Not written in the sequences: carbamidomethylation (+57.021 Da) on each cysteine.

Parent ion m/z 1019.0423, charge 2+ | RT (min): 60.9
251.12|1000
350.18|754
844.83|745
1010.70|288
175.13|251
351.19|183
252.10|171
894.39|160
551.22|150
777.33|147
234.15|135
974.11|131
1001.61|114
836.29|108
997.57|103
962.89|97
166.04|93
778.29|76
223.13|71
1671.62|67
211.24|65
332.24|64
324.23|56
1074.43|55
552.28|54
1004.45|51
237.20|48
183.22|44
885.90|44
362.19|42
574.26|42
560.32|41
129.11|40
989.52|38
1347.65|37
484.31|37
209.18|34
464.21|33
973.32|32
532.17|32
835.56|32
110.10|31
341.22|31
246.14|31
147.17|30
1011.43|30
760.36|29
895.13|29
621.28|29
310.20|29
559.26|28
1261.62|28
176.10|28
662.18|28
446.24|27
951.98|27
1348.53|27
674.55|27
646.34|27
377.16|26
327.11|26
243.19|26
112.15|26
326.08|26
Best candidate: LHVPLICITGRPESSMAR [0.99]
Formula: C87H149N27O25S2
Calculated monoisotopic mass: 2036.0659 Da
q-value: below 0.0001
Precursor neutral mass: 2036.070 Da
Residues the ladder does not order: P4-L5, I6-R11, P12-E13
Labelled peaks:
  251.12 b2
  350.18 b3
  844.83 y15^2
  175.13 y1
  351.19 b3 13C
  894.39 y16^2
  551.22 y5
  777.33 y7
  234.15 b2-NH3
  962.89 y17^2
  778.29 y7 13C
  223.13 a2
  332.24 b3-H2O
  1074.43 y10-NH3
  552.28 y5 13C
  560.32 b5
  1347.65 y12-NH3
  464.21 y4
  110.10 Imm-H
  246.14 y2
  760.36 y7-NH3
  662.18 y6-H2O
  446.24 y4-H2O
  1348.53 y12-NH3 13C
  377.16 y3

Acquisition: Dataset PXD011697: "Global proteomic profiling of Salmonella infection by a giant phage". The analysed material came from Salmonella phage SPN3US. Recorded for this sample: material: cells; medium: M9CA medium with glucose. For digestion, trypsin was used. Instrument of acquisition: Orbitrap Fusion Lumos. Expect fragment mass errors of up to 0.5 m/z.